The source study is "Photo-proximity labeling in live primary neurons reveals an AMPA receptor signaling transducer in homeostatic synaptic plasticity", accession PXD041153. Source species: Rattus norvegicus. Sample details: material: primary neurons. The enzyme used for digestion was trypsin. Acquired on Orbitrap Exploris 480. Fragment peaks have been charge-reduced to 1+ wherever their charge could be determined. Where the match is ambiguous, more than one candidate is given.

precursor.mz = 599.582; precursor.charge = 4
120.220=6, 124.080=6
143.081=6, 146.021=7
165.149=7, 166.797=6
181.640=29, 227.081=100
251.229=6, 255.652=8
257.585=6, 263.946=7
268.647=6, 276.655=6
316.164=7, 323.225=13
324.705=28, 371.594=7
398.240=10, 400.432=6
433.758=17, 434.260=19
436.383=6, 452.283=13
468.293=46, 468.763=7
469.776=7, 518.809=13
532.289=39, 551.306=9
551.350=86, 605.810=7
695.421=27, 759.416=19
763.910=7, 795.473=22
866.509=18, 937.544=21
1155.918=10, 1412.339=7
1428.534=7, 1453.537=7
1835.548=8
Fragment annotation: {"551.350": "b2", "468.293": "y4-CH4SO", "532.289": "y4", "695.421": "y6-CH4SO", "795.473": "b4", "937.544": "b6", "759.416": "y6", "866.509": "b5", "452.283": "b1", "316.164": "internal-PFA"}
Plausible peptides:
1. [+304.2071]-FVPFAAVAAANC[+57.0215]INIPLM[+15.9949]R, probability 0.90
Modified residues: a TMTpro tag on the N-terminus, carbamidomethylation on C12 and oxidation on M18; Formula: C103[13C]7H176N26[15N]2O27S2; Intensity explained: 43%; Bonds covered: 7 of 18; Measured neutral mass: 2394.299 Da; Residues whose order the peaks leave open: P3-F4, V7-I13, N14-I15, P16-R19